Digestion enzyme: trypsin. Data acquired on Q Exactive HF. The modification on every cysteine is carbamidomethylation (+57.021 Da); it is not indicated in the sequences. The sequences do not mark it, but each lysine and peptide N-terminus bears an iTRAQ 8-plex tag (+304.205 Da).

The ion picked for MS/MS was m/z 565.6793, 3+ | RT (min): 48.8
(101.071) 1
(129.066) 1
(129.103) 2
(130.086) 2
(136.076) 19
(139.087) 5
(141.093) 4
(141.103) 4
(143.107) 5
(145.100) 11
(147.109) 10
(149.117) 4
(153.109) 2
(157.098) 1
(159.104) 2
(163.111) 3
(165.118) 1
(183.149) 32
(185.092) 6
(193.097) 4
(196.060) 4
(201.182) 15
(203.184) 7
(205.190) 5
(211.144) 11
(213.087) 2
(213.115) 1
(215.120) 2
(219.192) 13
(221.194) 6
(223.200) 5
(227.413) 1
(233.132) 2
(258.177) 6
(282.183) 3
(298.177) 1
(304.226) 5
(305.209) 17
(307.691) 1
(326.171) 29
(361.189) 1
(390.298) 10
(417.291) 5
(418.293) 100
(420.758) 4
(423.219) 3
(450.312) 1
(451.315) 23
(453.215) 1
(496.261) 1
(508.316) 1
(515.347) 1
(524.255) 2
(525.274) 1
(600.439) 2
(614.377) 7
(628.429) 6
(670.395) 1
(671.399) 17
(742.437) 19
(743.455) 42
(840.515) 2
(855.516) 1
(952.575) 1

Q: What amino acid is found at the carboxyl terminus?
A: K, that is, lysine.

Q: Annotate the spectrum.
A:
y(1) 451.315
y(2) 614.377
y(2)++ 307.691
y(3) 671.399
y(4) 742.437
y(5) 855.516
y(6) 952.575
b(1) 418.293
b(2) 515.347
b(3) 628.429
b(4) 743.455
b(5) 840.515
a(1) 390.298
a(3) 600.439
internal-AG-CO 101.071
internal-AG 129.066
internal-PL-CO 183.149
internal-DP-CO 185.092
internal-PL 211.144
internal-DP 213.087
internal-PLD 326.171
internal-PLDP 423.219
imm(Y) 136.076
cleaved tag 305.209

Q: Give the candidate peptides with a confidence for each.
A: IPLDPIAGYK
Reliability: very high, 99%
Next best: none found

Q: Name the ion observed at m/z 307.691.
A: m/z 307.691: y(2)++, the last 2 residues (YK), charge 2+.

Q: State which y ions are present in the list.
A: y1, y2, y3, y4, y5 and y6.

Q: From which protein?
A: Alpha-2-HS-glycoprotein (AHSG, A0A452FH78), residues 19 to 28 (other genes whose proteins hold it: 1).